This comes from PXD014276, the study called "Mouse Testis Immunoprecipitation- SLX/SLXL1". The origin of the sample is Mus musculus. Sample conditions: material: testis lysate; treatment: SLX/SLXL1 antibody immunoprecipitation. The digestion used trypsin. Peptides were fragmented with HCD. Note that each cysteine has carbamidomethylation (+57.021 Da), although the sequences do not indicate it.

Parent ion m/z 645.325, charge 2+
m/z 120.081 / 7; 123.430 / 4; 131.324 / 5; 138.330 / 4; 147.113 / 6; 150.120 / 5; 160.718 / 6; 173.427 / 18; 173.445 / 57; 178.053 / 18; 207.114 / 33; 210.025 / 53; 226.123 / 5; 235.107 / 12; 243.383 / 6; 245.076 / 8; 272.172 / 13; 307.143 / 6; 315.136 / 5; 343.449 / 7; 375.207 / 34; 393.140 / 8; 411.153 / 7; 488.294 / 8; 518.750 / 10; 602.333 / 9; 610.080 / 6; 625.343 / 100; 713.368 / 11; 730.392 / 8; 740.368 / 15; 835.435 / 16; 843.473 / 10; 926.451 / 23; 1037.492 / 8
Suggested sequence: EDTTLQNLPMK - 0.99
Formula: C54H92N14O20S | Monoisotopic mass: 1288.6333 Da | Matched intensity: 17% | Cleavages seen: 7 of 10 | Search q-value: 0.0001 | Protein: Acrosomal protein KIAA1210 (Kiaa1210, E9Q0C6) | Location: 1293-1303 | Organism: Mus musculus | Neutral mass: 1288.635 Da | Order taken from the database: E1-D2, P9-M10
Annotation:
m/z 120.081 / 7 <?>; 123.430 / 4 <?>; 131.324 / 5 <?>; 138.330 / 4 <?>; 147.113 / 6 <y1>; 150.120 / 5 <?>; 160.718 / 6 <?>; 173.427 / 18 <?>; 173.445 / 57 <?>; 178.053 / 18 <?>; 207.114 / 33 <?>; 210.025 / 53 <?>; 226.123 / 5 <?>; 235.107 / 12 <?>; 243.383 / 6 <?>; 245.076 / 8 <b2>; 272.172 / 13 <?>; 307.143 / 6 <?>; 315.136 / 5 <?>; 343.449 / 7 <?>; 375.207 / 34 <y3>; 393.140 / 8 <?>; 411.153 / 7 <?>; 488.294 / 8 <y4>; 518.750 / 10 <?>; 602.333 / 9 <y5>; 610.080 / 6 <?>; 625.343 / 100 <?>; 713.368 / 11 <y6-NH3>; 730.392 / 8 <y6>; 740.368 / 15 <?>; 835.435 / 16 <?>; 843.473 / 10 <y7>; 926.451 / 23 <?>; 1037.492 / 8 <?>